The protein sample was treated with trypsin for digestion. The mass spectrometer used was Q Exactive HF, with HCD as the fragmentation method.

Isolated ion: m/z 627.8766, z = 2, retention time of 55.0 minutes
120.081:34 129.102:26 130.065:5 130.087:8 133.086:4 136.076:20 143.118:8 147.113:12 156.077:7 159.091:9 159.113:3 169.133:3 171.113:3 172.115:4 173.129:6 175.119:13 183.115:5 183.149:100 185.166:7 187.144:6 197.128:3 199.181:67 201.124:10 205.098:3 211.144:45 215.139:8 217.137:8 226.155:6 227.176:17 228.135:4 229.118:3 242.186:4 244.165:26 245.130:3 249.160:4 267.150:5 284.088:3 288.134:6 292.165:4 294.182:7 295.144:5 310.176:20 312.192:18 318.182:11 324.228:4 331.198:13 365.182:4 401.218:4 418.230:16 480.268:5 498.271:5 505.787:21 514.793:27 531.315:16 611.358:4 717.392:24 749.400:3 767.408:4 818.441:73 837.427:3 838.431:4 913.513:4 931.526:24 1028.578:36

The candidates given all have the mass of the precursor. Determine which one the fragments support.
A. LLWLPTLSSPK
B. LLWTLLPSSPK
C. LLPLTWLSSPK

LLPLTWLSSPK, choice C. Number of matched b and y ions: 8 for A, 7 for B and 12 for C.

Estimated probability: 99%
Identified fragments: y1-H2O 129.102, y1-NH3 130.087, y1 147.113, imm(W) 159.091, int LS-CO 173.129, int LP-CO 183.149, int LT-CO 187.144, int LT-H2O 197.128, a2 199.181, int LS 201.124, int LP 211.144, int LT 215.139, y2-H2O 226.155, b2 227.176, y2 244.165, int TW 288.134, int PLT-H2O 294.182, int PLT 312.192, b3 324.228, y3 331.198, int LTW 401.218, y4 418.230, int PLTW 498.271, y9-H2O++ 505.787, y9++ 514.793, y5 531.315, int PLTWL 611.358, y6 717.392, y7 818.441, y8-H2O 913.513, y8 931.526, y9 1028.578